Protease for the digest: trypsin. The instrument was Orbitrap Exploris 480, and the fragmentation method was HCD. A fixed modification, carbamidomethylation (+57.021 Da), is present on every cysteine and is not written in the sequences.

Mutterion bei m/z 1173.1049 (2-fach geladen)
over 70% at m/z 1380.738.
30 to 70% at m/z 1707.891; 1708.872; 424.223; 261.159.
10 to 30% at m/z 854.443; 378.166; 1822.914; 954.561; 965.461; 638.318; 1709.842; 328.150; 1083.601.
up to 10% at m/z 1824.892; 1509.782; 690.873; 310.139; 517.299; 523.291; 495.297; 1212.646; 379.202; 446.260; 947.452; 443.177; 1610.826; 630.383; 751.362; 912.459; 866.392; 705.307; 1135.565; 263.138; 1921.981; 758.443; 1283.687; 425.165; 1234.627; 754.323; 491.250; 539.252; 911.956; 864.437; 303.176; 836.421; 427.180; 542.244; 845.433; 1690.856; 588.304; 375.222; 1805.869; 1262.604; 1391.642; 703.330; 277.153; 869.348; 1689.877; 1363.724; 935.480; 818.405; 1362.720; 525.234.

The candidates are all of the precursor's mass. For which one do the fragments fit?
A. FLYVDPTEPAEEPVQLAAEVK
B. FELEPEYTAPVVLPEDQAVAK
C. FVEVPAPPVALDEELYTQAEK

FLYVDPTEPAEEPVQLAAEVK, labeled A. Ion matches (b and y): 26 for A, 0 for B and 0 for C.

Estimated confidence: 0.99
Peak labels:
1380.738	y13
1707.891	y16
424.223	b3
261.159	b2
854.443	y16++
378.166	internal YVD
1822.914	y17
954.561	y9
965.461	b8
638.318	b5
328.150	internal PTE
1083.601	y10
1509.782	y14
690.873	y13++
310.139	internal PTE-H2O
517.299	y5
523.291	b4
495.297	a4
1212.646	y11
446.260	y4
947.452	b8-H2O
443.177	internal DPTE
1610.826	y15
630.383	y6
912.459	y17++ isotope
263.138	internal YV
1921.981	y18
758.443	y7
1283.687	y12
491.250	internal LYVD
911.956	y17++
836.421	b7
427.180	internal EPAE
845.433	y16-H2O++
1690.856	y16-NH3
375.222	y3
1805.869	y17-NH3
1262.604	b11
1391.642	b12
277.153	internal LY
1689.877	y16-H2O
1363.724	y13-NH3
818.405	b7-H2O
1362.720	y13-H2O